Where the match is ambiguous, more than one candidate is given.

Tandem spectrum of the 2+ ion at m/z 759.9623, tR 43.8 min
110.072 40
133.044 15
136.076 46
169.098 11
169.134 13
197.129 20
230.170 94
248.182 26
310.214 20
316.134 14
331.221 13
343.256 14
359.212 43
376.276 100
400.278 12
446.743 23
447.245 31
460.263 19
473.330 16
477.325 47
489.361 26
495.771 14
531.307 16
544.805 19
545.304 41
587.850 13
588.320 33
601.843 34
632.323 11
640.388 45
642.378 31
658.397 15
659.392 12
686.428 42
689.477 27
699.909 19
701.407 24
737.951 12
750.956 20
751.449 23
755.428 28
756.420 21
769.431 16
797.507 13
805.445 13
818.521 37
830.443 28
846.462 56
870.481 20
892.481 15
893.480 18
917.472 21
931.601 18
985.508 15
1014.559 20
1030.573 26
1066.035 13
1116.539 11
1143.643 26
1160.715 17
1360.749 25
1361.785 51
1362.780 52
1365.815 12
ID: (tmt)-ETQIESLIK(tmt)
ID confidence: firm
Molecular formula: C62[13C]8H121N13[15N]2O21; Calculated monoisotopic mass: 1517.9071 Da; Matched intensity: 36%; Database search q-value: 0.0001; From protein: Melanoma inhibitory activity protein 2 (Mia2, A0A8I5ZSK4); Species: Rattus norvegicus
Annotation: [(230.170, "cleaved tag"), (331.221, "a1"), (359.212, "b1"), (376.276, "y1"), (460.263, "b2"), (489.361, "y2"), (588.320, "b3"), (689.477, "y4"), (701.407, "b4"), (750.956, "precursor-H2O(2+)"), (751.449, "precursor-NH3(2+)"), (818.521, "y5"), (830.443, "b5"), (917.472, "b6"), (931.601, "y6"), (1030.573, "b7"), (1143.643, "b8"), (1160.715, "y8")]
Probable co-eluting peptide: (tmt)-LLTEC(cam)PAM(ox)MDTEYTK(tmt), 3+, precursor 759.71. Ions: y2 477.325, y3 640.388, b4 686.428, y4 769.431, b5 846.462, y5 870.481, y6 985.508, y7 1116.539

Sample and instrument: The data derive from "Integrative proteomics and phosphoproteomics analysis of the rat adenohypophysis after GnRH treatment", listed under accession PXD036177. Organism of origin: Rattus norvegicus. Adenohypophysis lysed in 8 M urea, reduced, alkylated, trypsin digested, TMT labelled, high-pH reverse-phase fractionated, IMAC phosphopeptide enrichment; EASY-nLC 1200 nanoLC coupled to Q Exactive HF-X, DDA, MaxQuant. Sample conditions: material: adenohypophysis; multiplexed conditions: negative control and GnRH (gonadorelin) treated. Protease used: trypsin. Spectra were acquired by HCD fragmentation.